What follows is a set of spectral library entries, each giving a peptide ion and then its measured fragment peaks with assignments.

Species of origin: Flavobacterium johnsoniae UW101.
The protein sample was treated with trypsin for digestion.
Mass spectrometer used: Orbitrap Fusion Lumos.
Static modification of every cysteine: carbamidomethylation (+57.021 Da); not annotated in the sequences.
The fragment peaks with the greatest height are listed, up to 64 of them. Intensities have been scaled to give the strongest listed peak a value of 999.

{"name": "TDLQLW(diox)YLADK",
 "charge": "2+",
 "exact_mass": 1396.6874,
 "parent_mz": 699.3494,
 "peak_list": [[129.102, 334, "y1-H2O"], [130.086, 183, "y1-NH3"], [136.075, 107, "Imm-Y"], [147.112, 218, "y1"], [147.840, 101], [149.247, 98], [149.667, 127], [150.844, 100], [157.246, 108], [159.219, 95], [171.076, 145], [178.218, 133], [189.087, 239, "a2"], [199.180, 218], [201.927, 140], [217.081, 620, "b2"], [225.123, 182], [232.140, 137], [239.942, 144], [242.150, 549, "LQ internal"], [262.140, 275, "y2"], [277.154, 187, "YL internal"], [312.154, 140, "b3-H2O"], [315.166, 164, "y3-H2O"], [321.444, 186], [330.165, 293, "b3"], [333.176, 512, "y3"], [347.191, 178], [437.488, 150], [445.237, 137], [446.261, 229, "y4"], [474.066, 131], [571.306, 174, "b5"], [609.324, 999, "y5"], [809.383, 270, "y6-H2O"], [827.391, 279, "y6"], [922.463, 275, "y7-H2O"], [940.476, 573, "y7"], [1028.583, 186], [1050.536, 174], [1068.533, 344, "y8"]]}
Confidence: good, 90%

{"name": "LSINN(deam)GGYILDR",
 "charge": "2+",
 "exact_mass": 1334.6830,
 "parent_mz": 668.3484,
 "peak_list": [[136.076, 13, "Imm-Y"], [155.118, 25], [170.092, 23], [173.128, 270, "a2"], [175.119, 212, "y1"], [183.113, 70, "b2-H2O"], [185.056, 17], [200.139, 37, "IN-CO internal"], [201.123, 267, "b2"], [211.108, 26], [218.096, 28], [228.134, 87, "IN internal"], [246.091, 19], [253.118, 34], [270.145, 14], [273.120, 12, "y2-NH3"], [290.146, 63, "y2"], [296.197, 119, "b3-H2O"], [297.156, 14, "SIN-H2O internal"], [310.176, 15], [315.166, 41, "SIN internal"], [327.094, 14], [343.162, 17, "INN(deam) internal"], [383.229, 16], [386.204, 21, "y3-NH3"], [393.141, 19, "N(deam)GGY internal"], [403.230, 159, "y3"], [428.252, 16, "b4"], [462.162, 26], [490.157, 27], [503.244, 14], [506.225, 14], [511.749, 46, "y9(2+)"], [516.314, 163, "y4"], [522.256, 47], [559.783, 12, "y10-NH3(2+)"], [575.245, 21], [603.241, 24], [621.324, 12], [679.377, 68, "y5"], [736.398, 185, "y6"], [793.420, 626, "y7"], [862.442, 121], [890.436, 61, "y8-H2O"], [891.425, 80, "y8-NH3"], [908.446, 756, "y8"], [918.430, 47], [976.502, 16], [977.479, 17], [987.452, 21], [988.443, 18], [1004.479, 71, "y9-H2O"], [1005.464, 275, "y9-NH3"], [1022.489, 999, "y9"], [1033.458, 42], [1117.563, 13, "y10-H2O"], [1118.551, 50, "y10-NH3"], [1135.572, 131, "y10"], [1146.543, 13], [1204.596, 27, "y11-H2O"], [1205.583, 60, "y11-NH3"], [1222.604, 124, "y11"], [1232.588, 17], [1233.583, 18]]}
Confidence: firm, 99%